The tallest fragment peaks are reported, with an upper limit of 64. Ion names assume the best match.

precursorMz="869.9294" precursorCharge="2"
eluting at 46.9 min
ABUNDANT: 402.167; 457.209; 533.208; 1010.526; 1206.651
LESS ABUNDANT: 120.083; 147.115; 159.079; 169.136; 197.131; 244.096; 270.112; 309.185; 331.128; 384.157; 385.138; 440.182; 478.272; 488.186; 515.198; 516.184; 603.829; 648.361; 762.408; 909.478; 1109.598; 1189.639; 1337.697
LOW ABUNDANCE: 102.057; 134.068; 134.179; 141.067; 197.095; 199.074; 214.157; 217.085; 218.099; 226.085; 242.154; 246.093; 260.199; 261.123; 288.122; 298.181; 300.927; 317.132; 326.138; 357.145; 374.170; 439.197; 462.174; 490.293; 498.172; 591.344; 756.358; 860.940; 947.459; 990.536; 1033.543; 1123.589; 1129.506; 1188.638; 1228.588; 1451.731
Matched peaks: 1206.651 -> y11; 533.208 -> b5; 1010.526 -> y9; 402.167 -> b4; 244.096 -> internal EN; 603.829 -> y11(2+); 909.478 -> y8; 762.408 -> y7; 331.128 -> internal SEN; 516.184 -> b5-17; 270.112 -> b3-18; 1109.598 -> y10; 648.361 -> y6; 515.198 -> b5-18; 169.136 -> internal PV-28; 120.083 -> Imm-F; 147.115 -> y1; 384.157 -> b4-18; 197.131 -> internal PV; 385.138 -> b4-17; 1337.697 -> y12; 159.079 -> b2; 260.199 -> y2; 246.093 -> internal NM; 226.085 -> internal EN-18; 490.293 -> y4; 102.057 -> Imm-E; 288.122 -> b3; 1188.638 -> y11-18; 141.067 -> b2-18; 217.085 -> internal SE; 462.174 -> internal SENM; 199.074 -> internal SE-18; 374.170 -> a4; 298.181 -> internal PVT; 1451.731 -> y13; 218.099 -> internal NM-28; 591.344 -> y5
Candidates:
  ASENMPVTFNGTTELK - 99%
Modifications: none | Chemical formula: C74H119N19O27S | Calculated monoisotopic mass: 1737.8244 Da | Error: +11.4 ppm | Order not shown by the fragments: A1-S2, T13-E14

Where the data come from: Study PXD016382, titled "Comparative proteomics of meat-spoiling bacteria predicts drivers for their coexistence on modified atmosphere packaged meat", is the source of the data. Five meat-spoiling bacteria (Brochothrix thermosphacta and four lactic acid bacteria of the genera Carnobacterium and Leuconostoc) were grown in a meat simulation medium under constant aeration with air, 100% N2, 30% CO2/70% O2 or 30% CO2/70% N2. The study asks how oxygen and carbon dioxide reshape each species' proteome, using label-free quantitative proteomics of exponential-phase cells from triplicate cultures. Sample details: material: bacterial cells; medium: meat simulation medium; time: exponential growth phase. The enzyme used for digestion was trypsin. The fragmentation method was HCD, and the measurements were made on Q Exactive HF-X.